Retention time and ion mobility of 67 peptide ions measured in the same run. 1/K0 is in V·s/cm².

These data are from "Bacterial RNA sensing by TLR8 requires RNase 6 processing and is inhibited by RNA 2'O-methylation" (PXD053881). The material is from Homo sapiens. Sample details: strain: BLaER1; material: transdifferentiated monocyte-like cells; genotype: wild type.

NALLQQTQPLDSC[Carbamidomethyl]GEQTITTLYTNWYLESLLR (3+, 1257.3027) RT 94.8 min; 1/K0 = 1.218
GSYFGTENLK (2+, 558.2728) RT 34.3 min; 1/K0 = 0.872
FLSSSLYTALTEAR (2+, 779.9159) RT 77.5 min; 1/K0 = 1.036
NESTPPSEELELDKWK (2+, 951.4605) RT 52.4 min; 1/K0 = 1.129
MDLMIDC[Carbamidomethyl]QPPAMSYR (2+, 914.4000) RT 71.1 min; 1/K0 = 1.075
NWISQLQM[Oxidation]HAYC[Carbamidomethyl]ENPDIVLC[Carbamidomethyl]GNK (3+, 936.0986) RT 78.1 min; 1/K0 = 0.972
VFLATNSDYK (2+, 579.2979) RT 32.2 min; 1/K0 = 0.895
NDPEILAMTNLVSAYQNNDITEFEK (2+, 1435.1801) RT 89.4 min; 1/K0 = 1.386
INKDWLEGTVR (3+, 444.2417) RT 40.8 min; 1/K0 = 0.781
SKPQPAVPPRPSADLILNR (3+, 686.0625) RT 43.9 min; 1/K0 = 0.863
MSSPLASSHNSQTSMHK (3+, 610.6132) RT 10.3 min; 1/K0 = 0.869
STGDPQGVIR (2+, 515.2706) RT 13.7 min; 1/K0 = 0.805
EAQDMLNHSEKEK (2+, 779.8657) RT 7.5 min; 1/K0 = 1.025
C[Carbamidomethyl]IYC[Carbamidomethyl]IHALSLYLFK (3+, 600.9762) RT 83.6 min; 1/K0 = 0.871
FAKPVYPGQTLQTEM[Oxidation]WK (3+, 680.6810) RT 52.0 min; 1/K0 = 0.871
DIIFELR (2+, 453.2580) RT 69.3 min; 1/K0 = 0.814
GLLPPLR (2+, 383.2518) RT 51.1 min; 1/K0 = 0.747
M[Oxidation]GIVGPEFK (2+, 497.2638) RT 34.3 min; 1/K0 = 0.830
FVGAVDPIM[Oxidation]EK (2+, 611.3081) RT 42.1 min; 1/K0 = 0.904
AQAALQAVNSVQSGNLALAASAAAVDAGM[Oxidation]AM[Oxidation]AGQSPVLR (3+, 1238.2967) RT 85.3 min; 1/K0 = 1.425
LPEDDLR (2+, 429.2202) RT 22.7 min; 1/K0 = 0.755
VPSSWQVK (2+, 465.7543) RT 23.3 min; 1/K0 = 0.789
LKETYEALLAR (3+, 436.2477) RT 42.3 min; 1/K0 = 0.722
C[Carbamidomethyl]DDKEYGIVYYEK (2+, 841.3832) RT 37.0 min; 1/K0 = 1.066
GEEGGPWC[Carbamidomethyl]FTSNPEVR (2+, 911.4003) RT 60.6 min; 1/K0 = 1.039
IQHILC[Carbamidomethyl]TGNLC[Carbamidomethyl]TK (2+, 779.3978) RT 30.7 min; 1/K0 = 1.025
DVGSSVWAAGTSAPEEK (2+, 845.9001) RT 49.1 min; 1/K0 = 1.058
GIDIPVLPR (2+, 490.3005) RT 67.3 min; 1/K0 = 0.809
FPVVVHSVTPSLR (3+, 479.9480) RT 53.2 min; 1/K0 = 0.830
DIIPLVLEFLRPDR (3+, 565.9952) RT 95.0 min; 1/K0 = 0.855
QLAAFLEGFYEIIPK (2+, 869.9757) RT 94.6 min; 1/K0 = 1.102
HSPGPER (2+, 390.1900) RT 4.1 min; 1/K0 = 0.731
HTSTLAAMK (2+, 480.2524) RT 7.4 min; 1/K0 = 0.847
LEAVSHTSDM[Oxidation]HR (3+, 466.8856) RT 4.4 min; 1/K0 = 0.741
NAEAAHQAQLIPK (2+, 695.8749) RT 16.2 min; 1/K0 = 1.033
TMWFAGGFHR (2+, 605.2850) RT 53.4 min; 1/K0 = 0.913
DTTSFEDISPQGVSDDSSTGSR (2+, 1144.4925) RT 54.1 min; 1/K0 = 1.220
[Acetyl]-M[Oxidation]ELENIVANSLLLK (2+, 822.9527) RT 94.7 min; 1/K0 = 1.112
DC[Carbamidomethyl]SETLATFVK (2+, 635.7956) RT 57.3 min; 1/K0 = 0.914
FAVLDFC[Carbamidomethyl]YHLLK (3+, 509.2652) RT 79.5 min; 1/K0 = 0.782
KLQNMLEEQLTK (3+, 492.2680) RT 44.7 min; 1/K0 = 0.724
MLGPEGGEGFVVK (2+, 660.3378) RT 53.6 min; 1/K0 = 0.941
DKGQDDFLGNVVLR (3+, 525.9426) RT 65.1 min; 1/K0 = 0.809
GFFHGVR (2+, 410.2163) RT 17.5 min; 1/K0 = 0.765
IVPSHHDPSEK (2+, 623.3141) RT 14.5 min; 1/K0 = 0.926
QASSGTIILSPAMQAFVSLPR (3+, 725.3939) RT 87.8 min; 1/K0 = 0.980
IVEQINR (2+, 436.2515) RT 11.6 min; 1/K0 = 0.757
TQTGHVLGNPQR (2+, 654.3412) RT 7.5 min; 1/K0 = 0.940
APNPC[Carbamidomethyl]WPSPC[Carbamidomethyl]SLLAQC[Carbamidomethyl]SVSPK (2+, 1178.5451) RT 77.3 min; 1/K0 = 1.252
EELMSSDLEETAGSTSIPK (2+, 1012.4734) RT 61.4 min; 1/K0 = 1.145
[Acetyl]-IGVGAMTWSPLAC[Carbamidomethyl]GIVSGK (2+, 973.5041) RT 90.6 min; 1/K0 = 1.141
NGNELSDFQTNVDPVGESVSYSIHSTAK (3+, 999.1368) RT 69.9 min; 1/K0 = 1.062
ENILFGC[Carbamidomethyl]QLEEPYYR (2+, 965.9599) RT 75.5 min; 1/K0 = 1.126
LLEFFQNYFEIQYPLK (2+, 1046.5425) RT 92.4 min; 1/K0 = 1.211
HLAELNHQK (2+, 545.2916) RT 2.9 min; 1/K0 = 0.869
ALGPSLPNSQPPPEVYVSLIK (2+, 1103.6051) RT 81.5 min; 1/K0 = 1.234
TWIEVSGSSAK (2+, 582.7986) RT 33.9 min; 1/K0 = 0.883
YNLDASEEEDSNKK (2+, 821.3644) RT 13.1 min; 1/K0 = 1.042
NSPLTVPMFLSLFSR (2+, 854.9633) RT 94.3 min; 1/K0 = 1.069
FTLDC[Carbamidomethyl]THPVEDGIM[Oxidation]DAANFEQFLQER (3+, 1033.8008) RT 87.5 min; 1/K0 = 0.990
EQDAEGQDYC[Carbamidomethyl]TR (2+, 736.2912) RT 8.7 min; 1/K0 = 0.943
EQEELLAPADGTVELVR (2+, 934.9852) RT 70.3 min; 1/K0 = 1.106
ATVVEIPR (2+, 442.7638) RT 31.1 min; 1/K0 = 0.768
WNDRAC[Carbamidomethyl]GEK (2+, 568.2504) RT 17.4 min; 1/K0 = 0.869
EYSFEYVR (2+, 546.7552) RT 43.3 min; 1/K0 = 0.886
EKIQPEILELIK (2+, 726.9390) RT 71.9 min; 1/K0 = 0.994
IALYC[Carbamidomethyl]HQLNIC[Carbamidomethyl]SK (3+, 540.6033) RT 45.7 min; 1/K0 = 0.802